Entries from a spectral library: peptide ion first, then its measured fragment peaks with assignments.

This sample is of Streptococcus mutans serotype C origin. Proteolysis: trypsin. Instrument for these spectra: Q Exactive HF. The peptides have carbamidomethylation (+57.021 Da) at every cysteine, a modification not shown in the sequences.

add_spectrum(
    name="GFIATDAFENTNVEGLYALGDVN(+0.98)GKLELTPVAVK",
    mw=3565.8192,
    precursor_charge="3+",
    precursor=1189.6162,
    ms2={246.181: (1296, "y2"), 268.167: 1595, 273.161: 1075, 288.118: (1771, "int ATD"), 303.681: 8774, 317.218: (1680, "y3"), 318.180: (7451, "b3"), 389.215: (3442, "b4"), 391.161: (1129, "int FEN"), 513.339: (9907, "y5"), 569.263: 1177, 577.870: (1192, "y11++"), 605.292: (1080, "b6"), 614.385: (3953, "y6"), 658.321: (1353, "b7-H2O"), 676.328: (2152, "b7"), 727.467: (2083, "y7"), 856.498: (2135, "y8"), 969.595: (1670, "y9"), 1094.576: 1852, 1154.717: (10000, "y11"), 1201.143: 1183, 1228.676: 1805, 1251.687: 2021, 1269.745: (9902, "y12"), 1309.176: 1414, 1363.654: 2042, 1368.797: (5518, "y13"), 1372.701: (1212, "y26++"), 1540.843: (8950, "y15"), 1541.865: 6987, 1653.916: (4673, "y16"), 1724.945: (4944, "y17"), 1888.007: (3745, "y18"), 1889.043: 2032, 2058.123: (1775, "y20"), 2187.173: (1826, "y21")}
)
Confidence: 0.98

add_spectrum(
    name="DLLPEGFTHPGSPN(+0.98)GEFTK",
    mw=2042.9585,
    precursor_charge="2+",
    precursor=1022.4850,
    ms2={147.112: (492, "y1"), 199.107: (553, "int PE-CO"), 201.123: (4622, "a2"), 227.102: (714, "int PE"), 229.118: (6113, "b2"), 248.161: (920, "y2"), 284.123: (569, "int PEG"), 303.645: 1069, 303.688: 2915, 395.229: (593, "y3"), 532.241: (610, "int PEGFT"), 581.294: (3406, "y5"), 669.294: (2101, "int PEGFTH"), 696.317: (670, "y6"), 738.832: (599, "y14++"), 766.849: 608, 787.390: 709, 793.369: (3892, "y7"), 851.886: (3411, "y16++"), 908.418: (662, "y17++"), 937.432: (693, "y9"), 1010.501: (605, "b9"), 1016.453: (696, "y10-H2O"), 1034.477: (10000, "y10"), 1115.491: 725, 1122.484: 2091, 1272.578: (989, "y12"), 1702.788: (3765, "y16")}
)
Confidence: 0.99

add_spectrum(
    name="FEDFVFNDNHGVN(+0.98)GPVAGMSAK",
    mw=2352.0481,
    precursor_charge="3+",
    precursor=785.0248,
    ms2={186.092: 1969, 216.314: 2180, 218.150: (2715, "y2"), 235.107: (2522, "int DF-CO"), 245.077: (978, "int ED"), 249.123: (10000, "a2"), 263.102: (2637, "int DF"), 277.118: (6284, "b2"), 303.674: 1682, 305.182: (3088, "y3"), 362.172: (1533, "int DFV"), 392.144: (8457, "b3"), 436.222: (974, "y4"), 446.244: 4995, 493.245: (2986, "y5"), 511.220: (2401, "a4"), 517.282: 1313, 539.215: (1179, "b4"), 564.283: (3696, "y6"), 628.260: 1013, 681.302: 1015, 760.402: (1086, "y8"), 767.325: 959, 794.367: 1060, 817.426: (9468, "y9"), 849.878: (974, "y17-NH3++"), 858.394: (2974, "y17++"), 899.359: 2262, 907.927: (1324, "y18++"), 909.408: 1071, 932.449: (5649, "y10"), 966.418: 915, 1005.473: 942, 1030.464: (951, "y20-NH3++"), 1031.500: 984, 1038.971: (1065, "y20++"), 1088.538: (3792, "y12"), 1145.495: 1195, 1225.583: 1211, 1260.517: 1313}
)
Confidence: 0.99

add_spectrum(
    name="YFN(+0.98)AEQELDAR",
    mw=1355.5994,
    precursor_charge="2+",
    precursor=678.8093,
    ms2={101.071: (351, "imm(Q)"), 102.055: (396, "imm(E)"), 110.071: 1129, 119.049: 352, 120.081: (3870, "imm(F)"), 129.102: 2166, 136.076: (10000, "imm(Y)"), 147.076: 360, 147.113: 400, 159.077: (280, "int N(+0.98)A-CO"), 159.092: 488, 175.118: (521, "y1"), 187.070: (293, "int N(+0.98)A"), 200.139: 316, 216.229: 1740, 216.254: 1029, 246.156: (4255, "y2"), 249.123: 537, 263.102: (410, "int FN(+0.98)"), 277.117: 424, 283.143: (4895, "a2"), 303.658: 1553, 311.138: (592, "b2"), 327.123: 331, 361.180: (416, "y3"), 426.165: (531, "b3"), 474.264: (448, "y4"), 603.309: (504, "y5"), 714.342: (451, "y6-NH3"), 731.367: (1837, "y6"), 773.455: 333, 860.412: (2124, "y7"), 902.490: 616, 931.448: (2166, "y8"), 1001.554: 438, 1046.479: (5244, "y9"), 1115.582: 876, 1193.528: (588, "y10")}
)
Confidence: 0.99

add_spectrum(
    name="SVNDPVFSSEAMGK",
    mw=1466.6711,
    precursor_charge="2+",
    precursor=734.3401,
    ms2={114.092: 402, 129.102: (8237, "y1-H2O"), 130.086: (622, "y1-NH3"), 133.529: 404, 136.076: 1508, 147.112: (1282, "y1"), 159.113: (10000, "a2"), 169.097: (406, "b2-H2O"), 169.134: (2271, "int PV-CO"), 184.072: 515, 186.088: 633, 186.123: (704, "y2-H2O"), 187.107: (3806, "b2"), 197.129: (715, "int PV"), 202.082: (687, "int ND-CO"), 204.134: (632, "y2"), 216.135: 2087, 217.341: 2285, 230.078: (1641, "int ND"), 270.180: 704, 301.150: (460, "b3"), 303.672: 2274, 311.207: 679, 329.218: 724, 335.175: (701, "y3"), 406.212: (1373, "y4"), 622.282: (520, "y6"), 670.355: 482, 709.317: (2288, "y7"), 718.342: 752, 758.445: 443, 856.381: (4141, "y8"), 922.506: 574, 953.477: 456, 955.464: (654, "y9"), 1052.509: (6611, "y10"), 1137.556: 561, 1138.569: 1876, 1251.654: 1395, 1281.549: 626}
)
Confidence: 0.99